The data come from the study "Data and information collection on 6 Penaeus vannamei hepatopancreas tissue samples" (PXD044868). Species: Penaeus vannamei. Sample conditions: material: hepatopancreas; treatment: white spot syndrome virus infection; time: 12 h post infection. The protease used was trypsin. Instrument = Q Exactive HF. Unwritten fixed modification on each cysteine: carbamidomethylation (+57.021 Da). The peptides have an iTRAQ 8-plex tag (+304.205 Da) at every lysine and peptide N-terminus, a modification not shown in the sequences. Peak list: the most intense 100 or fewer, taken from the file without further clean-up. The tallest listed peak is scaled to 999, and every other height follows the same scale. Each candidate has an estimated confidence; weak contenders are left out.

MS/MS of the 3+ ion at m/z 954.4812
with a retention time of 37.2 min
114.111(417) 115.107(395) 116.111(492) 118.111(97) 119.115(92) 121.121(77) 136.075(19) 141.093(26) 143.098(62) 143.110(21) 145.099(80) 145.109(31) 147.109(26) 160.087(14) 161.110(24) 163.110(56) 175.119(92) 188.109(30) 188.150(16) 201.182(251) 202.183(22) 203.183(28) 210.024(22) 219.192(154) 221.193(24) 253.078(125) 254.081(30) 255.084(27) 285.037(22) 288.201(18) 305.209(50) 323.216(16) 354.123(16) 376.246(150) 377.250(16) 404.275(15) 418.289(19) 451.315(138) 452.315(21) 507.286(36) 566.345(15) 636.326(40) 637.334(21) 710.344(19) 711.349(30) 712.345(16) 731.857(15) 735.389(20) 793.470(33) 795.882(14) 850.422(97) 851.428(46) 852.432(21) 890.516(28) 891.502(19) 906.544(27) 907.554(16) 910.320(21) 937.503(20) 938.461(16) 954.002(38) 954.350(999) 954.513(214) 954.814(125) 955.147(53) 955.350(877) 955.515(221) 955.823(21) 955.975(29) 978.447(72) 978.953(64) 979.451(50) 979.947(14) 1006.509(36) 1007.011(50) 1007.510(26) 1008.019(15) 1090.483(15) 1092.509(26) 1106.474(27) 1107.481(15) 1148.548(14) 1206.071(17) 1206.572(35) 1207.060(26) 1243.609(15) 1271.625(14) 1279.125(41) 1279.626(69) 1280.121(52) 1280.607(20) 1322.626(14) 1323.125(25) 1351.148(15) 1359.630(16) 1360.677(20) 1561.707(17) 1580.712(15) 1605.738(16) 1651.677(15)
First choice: AMEVDERPTEQYSDIGGLDK
Probability correct: 99%
Modifications: only the fixed ones
Backbone bonds with an ion: 11 of 19
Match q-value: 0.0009
Interpreted peaks: 451.32 = y1, 566.35 = y2, 793.47 = y5, 906.54 = y6, 1006.51 = y15 2+, 1243.61 = y19 2+, 376.25 = b1, 507.29 = b2, 636.33 = b3, 735.39 = b4, 850.42 = b5, 731.86 = b10 2+, 795.88 = b11 2+, 978.45 = b14 2+, 1148.55 = b18 2+, 1206.07 = b19 2+, 136.08 = imm(Y), 305.21 = whole tag, 114.11 = reporter ion, 115.11 = reporter ion, 116.11 = reporter ion, 118.11 = reporter ion, 119.12 = reporter ion, 121.12 = reporter ion, 377.25 = b1 isotope, 452.32 = y1 isotope, 637.33 = b3 isotope, 851.43 = b5 isotope, 852.43 = b5 2nd isotope, 907.55 = y6 isotope, 978.95 = b14 2+ isotope, 979.45 = b14 2+ 2nd isotope, 979.95 = b14 2+ 3rd isotope, 1007.01 = y15 2+ isotope, 1007.51 = y15 2+ 2nd isotope, 1008.02 = y15 2+ 3rd isotope, 1206.57 = b19 2+ isotope